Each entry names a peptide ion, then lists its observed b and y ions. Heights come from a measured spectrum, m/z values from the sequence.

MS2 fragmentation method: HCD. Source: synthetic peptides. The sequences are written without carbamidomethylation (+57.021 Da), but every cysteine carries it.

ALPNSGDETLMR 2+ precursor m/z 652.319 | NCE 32
175.119;6 [y1], 185.128;6 [b2], 306.159;5 [y2], 419.243;5 [y3], 511.732;1 [y9²⁺], 520.291;11 [y4], 560.259;100 [y10²⁺], 616.801;2 [y11²⁺], 649.334;18 [y5], 764.361;8 [y6],
821.382;21 [y7], 908.414;52 [y8], 1022.457;43 [y9], 1119.510;35 [y10]

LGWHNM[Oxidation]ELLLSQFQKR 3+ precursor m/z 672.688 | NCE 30
175.119;25 [y1], 397.219;25 [y6²⁺], 442.690;31 [b7²⁺], 453.761;12 [y7²⁺], 499.232;31 [b8²⁺], 555.774;19 [b9²⁺], 578.341;25 [y4], 706.399;25 [y5], 761.906;19 [y12²⁺], 793.432;100 [y6],
830.435;31 [y13²⁺], 884.372;25 [b7], 906.516;56 [y7], 997.456;38 [b8], 1019.600;12 [y8], 1110.540;31 [b9]

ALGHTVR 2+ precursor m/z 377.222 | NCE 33
175.119;32 [y1], 185.128;14 [b2], 256.651;51 [y4²⁺], 274.187;6 [y2], 285.161;50 [y5²⁺], 341.703;19 [y6²⁺], 375.235;44 [y3], 512.294;13 [y4], 569.315;100 [y5], 682.399;6 [y6]

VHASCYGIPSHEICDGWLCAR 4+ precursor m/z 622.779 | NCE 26
175.119;2 [y1], 203.597;1 [y3²⁺], 237.135;7 [b2], 246.156;5 [y2], 260.139;10 [y4²⁺], 308.172;4 [b3], 353.179;4 [y5²⁺], 359.652;2 [b6²⁺], 388.163;14 [b7²⁺], 395.204;2 [b4],
406.187;48 [y3], 444.705;2 [b8²⁺], 519.271;71 [y4], 534.238;8 [y13³⁺], 555.234;12 [b5], 669.798;5 [b12²⁺], 705.350;13 [y5], 708.811;13 [y11²⁺], 718.298;6 [b6], 726.340;8 [b13²⁺],
748.320;4 [b19³⁺], 752.327;5 [y12²⁺], 762.372;12 [y6], 775.319;70 [b7], 800.853;100 [y13²⁺], 806.356;5 [b14²⁺], 857.395;2 [y14²⁺], 863.869;7 [b15²⁺], 877.398;10 [y7], 885.906;6 [y15²⁺],
888.403;21 [b8], 892.380;39 [b16²⁺], 985.420;7 [b17²⁺], 1037.429;8 [y8], 1150.513;4 [y9], 1279.556;5 [y10]

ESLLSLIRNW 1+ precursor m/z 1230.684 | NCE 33
319.140;22 [y2], 330.166;54 [b3], 443.250;28 [b4], 475.241;28 [y3], 530.282;34 [b5], 643.366;37 [b6], 701.409;27 [y5], 788.441;36 [y6], 912.551;100 [b8], 1026.594;84 [b9],
1101.641;94 [y9]

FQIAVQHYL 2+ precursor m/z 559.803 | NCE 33
132.102;4 [y1], 276.134;100 [b2], 295.165;9 [y2], 330.179;2 [y5²⁺], 389.218;9 [b3], 432.224;46 [y3], 460.255;2 [b4], 559.324;5 [b5], 560.283;13 [y4], 659.351;17 [y5],
730.388;36 [y6], 843.472;41 [y7], 971.531;2 [y8]

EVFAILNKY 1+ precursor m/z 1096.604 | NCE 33
229.118;24 [b2], 310.176;19 [y2], 376.187;60 [b3], 424.219;15 [y3], 447.224;100 [b4], 537.303;17 [y4], 560.308;34 [b5], 650.387;7 [y5], 721.424;4 [y6], 868.493;3 [y7]

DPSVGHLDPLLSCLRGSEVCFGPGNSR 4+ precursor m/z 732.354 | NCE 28
175.119;7 [y1], 213.087;4 [b2], 262.151;4 [y2], 265.638;45 [y5²⁺], 294.148;19 [y6²⁺], 300.119;3 [b3], 353.680;2 [b7²⁺], 367.683;8 [y7²⁺], 376.194;3 [y3], 399.187;1 [b4],
411.193;5 [b8²⁺], 433.215;21 [y4], 447.698;7 [y8²⁺], 456.209;1 [b5], 459.719;13 [b9²⁺], 497.232;1 [y9²⁺], 516.261;11 [b10²⁺], 530.268;93 [y5], 572.803;9 [b11²⁺], 573.294;7 [b16³⁺],
587.290;100 [y6], 593.268;6 [b6], 602.305;3 [b17³⁺], 616.320;2 [b12²⁺], 645.319;2 [b18³⁺], 670.328;1 [y18³⁺], 678.342;3 [b19³⁺], 702.679;1 [y19³⁺], 706.352;21 [b7], 711.831;2 [y13²⁺],
734.358;68 [y7], 768.373;8 [y14²⁺], 821.379;25 [b8], 824.402;2 [y22³⁺], 830.927;4 [b15²⁺], 843.409;4 [y23³⁺], 848.388;7 [y15²⁺], 859.438;2 [b16²⁺], 876.432;3 [y24³⁺], 891.904;37 [y16²⁺],
894.389;18 [y8], 902.954;4 [b17²⁺], 905.443;5 [y25³⁺], 918.432;8 [b9], 948.446;26 [y17²⁺], 967.475;45 [b18²⁺], 1004.988;2 [y18²⁺], 1017.010;45 [b19²⁺], 1031.516;19 [b10], 1053.515;8 [y19²⁺],
1097.025;19 [b20²⁺], 1111.028;2 [y20²⁺], 1144.600;4 [b11], 1170.559;2 [b21²⁺], 1199.070;3 [b22²⁺]

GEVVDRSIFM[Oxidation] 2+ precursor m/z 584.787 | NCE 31
166.053;93 [y1], 187.071;77 [b2], 286.140;46 [b3], 313.122;87 [y2], 385.208;4 [b4], 426.206;3 [y3], 442.221;5 [y7²⁺], 491.755;5 [y8²⁺], 513.238;1 [y4], 656.336;6 [b6],
669.339;10 [y5], 743.368;13 [b7], 784.366;73 [y6], 856.452;53 [b8], 883.434;100 [y7], 982.503;32 [y8], 1003.521;39 [b9]

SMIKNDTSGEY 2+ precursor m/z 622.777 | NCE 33
182.081;100 [y1], 219.080;42 [b2], 311.124;3 [y2], 332.164;7 [b3], 368.145;2 [y3], 395.692;2 [b7²⁺], 455.177;2 [y4], 460.259;2 [b4], 574.302;5 [b5], 689.329;13 [b6],
785.295;1 [y7], 790.376;8 [b7], 877.408;4 [b8], 913.390;21 [y8], 934.430;12 [b9], 1026.474;18 [y9], 1063.472;11 [b10]

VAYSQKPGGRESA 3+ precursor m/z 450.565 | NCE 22
171.113;17 [b2], 337.167;2 [y7²⁺], 465.244;2 [y9²⁺], 508.760;17 [y10²⁺], 590.291;100 [y11²⁺], 625.810;45 [y12²⁺], 673.326;9 [y7]

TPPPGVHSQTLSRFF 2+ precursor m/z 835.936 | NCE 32
166.086;5 [y1], 199.108;17 [b2], 296.160;7 [b3], 313.155;8 [y2], 556.288;2 [y4], 561.788;5 [y9²⁺], 639.833;2 [y11²⁺], 688.359;29 [y12²⁺], 736.886;100 [y13²⁺], 753.397;2 [b14²⁺],
770.420;3 [y6], 785.412;38 [y14²⁺], 985.510;8 [y8], 1122.569;13 [y9], 1278.659;6 [y11], 1375.712;23 [y12], 1472.765;37 [y13]